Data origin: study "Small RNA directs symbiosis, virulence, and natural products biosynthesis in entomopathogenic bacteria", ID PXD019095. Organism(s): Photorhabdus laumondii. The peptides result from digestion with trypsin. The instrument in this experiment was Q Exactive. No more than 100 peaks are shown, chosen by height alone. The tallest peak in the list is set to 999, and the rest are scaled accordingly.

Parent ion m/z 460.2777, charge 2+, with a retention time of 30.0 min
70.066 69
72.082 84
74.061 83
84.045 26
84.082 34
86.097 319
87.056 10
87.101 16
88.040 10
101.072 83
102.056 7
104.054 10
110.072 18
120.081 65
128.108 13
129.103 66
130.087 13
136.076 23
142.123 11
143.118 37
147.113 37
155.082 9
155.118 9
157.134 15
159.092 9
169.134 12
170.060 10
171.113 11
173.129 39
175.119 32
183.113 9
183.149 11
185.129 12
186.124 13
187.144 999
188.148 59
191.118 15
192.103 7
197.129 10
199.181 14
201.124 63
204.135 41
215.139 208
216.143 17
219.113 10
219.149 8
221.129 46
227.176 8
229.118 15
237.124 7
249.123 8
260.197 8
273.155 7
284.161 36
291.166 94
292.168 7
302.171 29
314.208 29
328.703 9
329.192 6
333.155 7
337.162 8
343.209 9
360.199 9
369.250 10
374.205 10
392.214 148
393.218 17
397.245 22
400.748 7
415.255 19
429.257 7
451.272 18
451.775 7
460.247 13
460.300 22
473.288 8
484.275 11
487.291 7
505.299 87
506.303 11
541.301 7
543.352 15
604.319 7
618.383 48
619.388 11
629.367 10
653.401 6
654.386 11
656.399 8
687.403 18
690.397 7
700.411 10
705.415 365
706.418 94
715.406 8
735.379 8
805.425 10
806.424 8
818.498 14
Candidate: TLSLITSGK [99%]
Molecular formula: C40H74N10O14 | Mass error: +2.4 ppm | Share of listed intensity explained: 77% | Bonds covered: 8 of 8 | Neutral mass: 918.541 Da | Order taken from the database: none
What each peak is:
- a2, 187.144
- y7, 705.415
- immonium L/I, 86.097
- b2, 215.139
- y4, 392.214
- y3, 291.166
- y7 iso1, 706.418
- y5, 505.299
- a1, 74.061
- y1-H2O, 129.103
- int(LS), 201.124
- a2 iso1, 188.148
- y6, 618.383
- y2, 204.135
- int(LS-CO), 173.129
- y1, 147.113
- b3-H2O, 284.161
- immonium K-NH3, 84.082
- b3, 302.171
- int(LSL), 314.208
- b4-H2O, 397.245
- b4, 415.255
- p-H2O++, 451.272
- y7-H2O, 687.403
- y4 iso1, 393.218
- b2 iso1, 216.143
- immonium L/I iso1, 87.101
- int(LI-CO), 199.181
- y8, 818.498
- y1-NH3, 130.087
- y2-H2O, 186.124
- y5 iso1, 506.303
- y6 iso1, 619.388
- y4-H2O, 374.205
- b2-H2O, 197.129
- int(LS-H2O), 183.113
- int(LI), 227.176
- y3-H2O, 273.155
- y5-H2O, 487.291
- y3 iso1, 292.168
- p-H2O++ iso1, 451.775
- y8-H2O++, 400.748
Probable second peptide in the scan: FANLIGQR/2 at m/z 459.76, with y1 175.119, b2 219.113, b3 333.155, y3 360.199, y4 473.288, y6 700.411